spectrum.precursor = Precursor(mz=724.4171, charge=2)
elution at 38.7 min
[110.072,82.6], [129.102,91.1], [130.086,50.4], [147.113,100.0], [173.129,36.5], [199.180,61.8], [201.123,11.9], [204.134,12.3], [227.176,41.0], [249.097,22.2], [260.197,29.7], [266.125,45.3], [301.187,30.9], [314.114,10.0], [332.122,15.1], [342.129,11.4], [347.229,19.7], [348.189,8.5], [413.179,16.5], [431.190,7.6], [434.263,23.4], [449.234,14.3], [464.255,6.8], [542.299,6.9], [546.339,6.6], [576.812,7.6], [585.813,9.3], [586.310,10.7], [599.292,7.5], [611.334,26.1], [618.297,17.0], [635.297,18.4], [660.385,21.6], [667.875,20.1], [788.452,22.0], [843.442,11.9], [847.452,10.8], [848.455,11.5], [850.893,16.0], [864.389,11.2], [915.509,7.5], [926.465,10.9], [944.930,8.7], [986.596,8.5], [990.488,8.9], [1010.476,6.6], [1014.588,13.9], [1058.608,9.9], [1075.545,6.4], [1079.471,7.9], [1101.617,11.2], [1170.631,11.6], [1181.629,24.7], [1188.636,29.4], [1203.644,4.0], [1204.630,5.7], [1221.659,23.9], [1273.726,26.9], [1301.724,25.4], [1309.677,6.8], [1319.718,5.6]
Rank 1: LLYNRPGTVSSLK
ID confidence: high, 99%
Modified residues: none | Calculated monoisotopic mass: 1446.8195 Da | Error: +0.1 ppm | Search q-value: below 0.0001 | From protein: Protein DEK (Dek, Q7TNV0) | Species: Mus musculus
Matched peaks:
129.102: y1-18
130.086: y1-17
147.113: y1
173.129: internal TV-28
199.180: a2
201.123: internal TV
227.176: b2
260.197: y2
347.229: y3
434.263: y4
542.299: b10-18^2+
585.813: b11-18^2+
586.310: b11-17^2+
611.334: y11^2+
660.385: b5
667.875: y12^2+
788.452: y8
915.509: b8
1101.617: b10
1170.631: b11-18
1188.636: b11
1203.644: y11-18
1204.630: y11-17
1221.659: y11
1273.726: a12
1301.724: b12
Likely interfering peptide: HQSFVLVGETGSGK, charge 2, m/z 723.37; its peaks: y2 204.134, b2 266.125, y4 348.189, y5 449.234, b5 599.292, y7 635.297, y9 847.452

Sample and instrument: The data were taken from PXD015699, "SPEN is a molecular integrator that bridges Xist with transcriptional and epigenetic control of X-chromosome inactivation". Source organism: Mus musculus. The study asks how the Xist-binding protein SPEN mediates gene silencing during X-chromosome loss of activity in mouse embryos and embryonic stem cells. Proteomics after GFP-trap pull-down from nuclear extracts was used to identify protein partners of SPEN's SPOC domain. The sample: material: nuclear extract; extract: GFP-trap immunoprecipitate. Digestion of the proteins employed trypsin. Instrument and fragmentation method: Q Exactive HF-X, HCD.